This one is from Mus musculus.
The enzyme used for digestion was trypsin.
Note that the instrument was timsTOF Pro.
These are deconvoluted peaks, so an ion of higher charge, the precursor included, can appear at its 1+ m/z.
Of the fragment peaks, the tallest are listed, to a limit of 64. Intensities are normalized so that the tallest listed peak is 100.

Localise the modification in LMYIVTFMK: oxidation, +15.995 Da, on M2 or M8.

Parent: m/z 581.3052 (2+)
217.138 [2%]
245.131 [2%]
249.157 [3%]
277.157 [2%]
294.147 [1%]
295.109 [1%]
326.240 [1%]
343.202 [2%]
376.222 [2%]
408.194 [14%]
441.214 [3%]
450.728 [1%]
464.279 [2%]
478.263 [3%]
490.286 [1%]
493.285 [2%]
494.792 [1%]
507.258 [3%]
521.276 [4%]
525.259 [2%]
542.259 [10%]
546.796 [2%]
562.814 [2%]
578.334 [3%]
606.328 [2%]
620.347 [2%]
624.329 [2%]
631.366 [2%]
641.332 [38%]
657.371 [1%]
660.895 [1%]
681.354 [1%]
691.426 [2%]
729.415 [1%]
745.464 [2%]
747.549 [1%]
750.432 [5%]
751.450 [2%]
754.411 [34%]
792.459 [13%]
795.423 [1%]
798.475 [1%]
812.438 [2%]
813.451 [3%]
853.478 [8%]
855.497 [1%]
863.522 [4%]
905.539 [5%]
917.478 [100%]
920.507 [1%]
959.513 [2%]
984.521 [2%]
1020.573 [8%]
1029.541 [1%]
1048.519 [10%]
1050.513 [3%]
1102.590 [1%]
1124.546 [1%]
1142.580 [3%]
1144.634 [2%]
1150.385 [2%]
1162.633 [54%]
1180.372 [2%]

Localization to M8 is in line with y5 at 641.332, y6 at 754.411 and y7 at 917.478; localization to M2 is not. The modification lies on M8, hence LMYIVTFM(+15.99)K.

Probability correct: 0.99
Interpreted peaks:
217.14  a2
245.13  b2
294.15  y2
295.11  internal-MY
376.22  internal-YIV
408.19  b3
441.21  y3
450.73  y7-NH3²⁺
478.26  y4-CH4SO
493.29  a4
521.28  b4
542.26  y4
620.35  b5
641.33  y5
754.41  y6
853.48  y7-CH4SO
917.48  y7
984.52  y8-CH4SO
1048.52  y8